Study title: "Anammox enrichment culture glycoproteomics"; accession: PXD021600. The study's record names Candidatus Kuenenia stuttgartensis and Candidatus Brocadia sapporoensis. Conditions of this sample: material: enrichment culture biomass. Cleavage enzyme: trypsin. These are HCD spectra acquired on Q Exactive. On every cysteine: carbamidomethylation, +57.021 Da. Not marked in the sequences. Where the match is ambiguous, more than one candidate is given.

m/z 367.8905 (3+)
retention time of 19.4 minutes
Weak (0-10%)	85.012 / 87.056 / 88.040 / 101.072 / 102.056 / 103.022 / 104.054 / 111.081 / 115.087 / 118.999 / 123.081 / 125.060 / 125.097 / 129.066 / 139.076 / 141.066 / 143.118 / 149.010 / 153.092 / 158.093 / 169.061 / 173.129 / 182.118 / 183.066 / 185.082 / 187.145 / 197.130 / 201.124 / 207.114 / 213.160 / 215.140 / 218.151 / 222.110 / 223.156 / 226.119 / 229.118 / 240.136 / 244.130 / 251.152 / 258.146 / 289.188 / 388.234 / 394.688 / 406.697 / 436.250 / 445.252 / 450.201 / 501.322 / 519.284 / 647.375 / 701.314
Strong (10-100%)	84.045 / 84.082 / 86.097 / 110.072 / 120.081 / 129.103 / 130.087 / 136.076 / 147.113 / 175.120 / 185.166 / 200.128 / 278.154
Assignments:
mz,ion
84.045,imm E-H2O
84.082,imm K-NH3
86.097,imm L/I
102.056,imm E
129.103,y1-H2O
130.087,y1-NH3
147.113,y1
185.166,a2
201.124,y2-NH3
213.160,b2
218.151,y2
289.188,y3
436.250,y8-H2O++
445.252,y8++
519.284,y5
647.375,y6
Proposed sequence: LVEIKTEAAK
Probability correct: 99%
Formula: C49H88N12O16
Share of listed intensity explained: 54%
Bonds covered: 6 of 9
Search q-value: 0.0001
Protein's organism: Kuenenia stuttgartiensis